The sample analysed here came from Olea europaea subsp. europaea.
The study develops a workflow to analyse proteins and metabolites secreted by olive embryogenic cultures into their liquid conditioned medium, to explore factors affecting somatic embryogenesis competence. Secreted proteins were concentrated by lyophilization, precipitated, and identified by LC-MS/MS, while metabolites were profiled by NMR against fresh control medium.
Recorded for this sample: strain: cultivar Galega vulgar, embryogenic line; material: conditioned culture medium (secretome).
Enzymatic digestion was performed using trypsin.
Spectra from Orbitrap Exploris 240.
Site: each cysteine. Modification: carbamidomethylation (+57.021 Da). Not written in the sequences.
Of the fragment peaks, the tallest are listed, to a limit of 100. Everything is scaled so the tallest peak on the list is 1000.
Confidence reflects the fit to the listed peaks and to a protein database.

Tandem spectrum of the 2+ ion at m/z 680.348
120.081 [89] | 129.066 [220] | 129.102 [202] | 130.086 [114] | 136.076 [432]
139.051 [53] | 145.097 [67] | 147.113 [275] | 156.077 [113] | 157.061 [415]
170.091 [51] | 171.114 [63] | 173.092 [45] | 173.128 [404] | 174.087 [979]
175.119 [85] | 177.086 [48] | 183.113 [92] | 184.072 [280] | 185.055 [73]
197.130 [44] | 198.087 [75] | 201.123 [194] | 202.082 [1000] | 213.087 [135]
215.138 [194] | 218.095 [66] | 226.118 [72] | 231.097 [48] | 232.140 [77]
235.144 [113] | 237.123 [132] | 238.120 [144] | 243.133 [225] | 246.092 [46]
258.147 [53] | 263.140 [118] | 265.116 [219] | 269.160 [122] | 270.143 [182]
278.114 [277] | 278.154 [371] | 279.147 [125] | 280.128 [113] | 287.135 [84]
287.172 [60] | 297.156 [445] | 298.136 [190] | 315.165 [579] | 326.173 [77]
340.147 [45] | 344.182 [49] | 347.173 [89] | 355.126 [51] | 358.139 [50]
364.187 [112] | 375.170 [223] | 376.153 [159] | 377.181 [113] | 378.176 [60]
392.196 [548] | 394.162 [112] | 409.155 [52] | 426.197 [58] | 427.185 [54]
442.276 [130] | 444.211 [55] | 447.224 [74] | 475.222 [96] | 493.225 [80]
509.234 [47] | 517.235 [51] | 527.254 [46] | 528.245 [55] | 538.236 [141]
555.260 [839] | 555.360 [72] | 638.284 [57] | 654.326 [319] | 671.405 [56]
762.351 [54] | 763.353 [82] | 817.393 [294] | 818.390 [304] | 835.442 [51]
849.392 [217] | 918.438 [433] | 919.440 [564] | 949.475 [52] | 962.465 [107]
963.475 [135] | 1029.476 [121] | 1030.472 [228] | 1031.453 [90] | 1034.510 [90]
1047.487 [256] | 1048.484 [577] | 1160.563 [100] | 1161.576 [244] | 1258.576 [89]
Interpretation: LSGGPDYDIPLGR
ID confidence: moderate
Peak labels: imm. Y (136.076) | a2 (173.128) | y1 (175.119) | b2-H2O (183.113) | b2 (201.123) | y2 (232.140) | b3 (258.147) | a4 (287.172) | b4-H2O (297.156) | b4 (315.165) | y4 (442.276) | b6-H2O (509.234) | b6 (527.254) | y5 (555.360)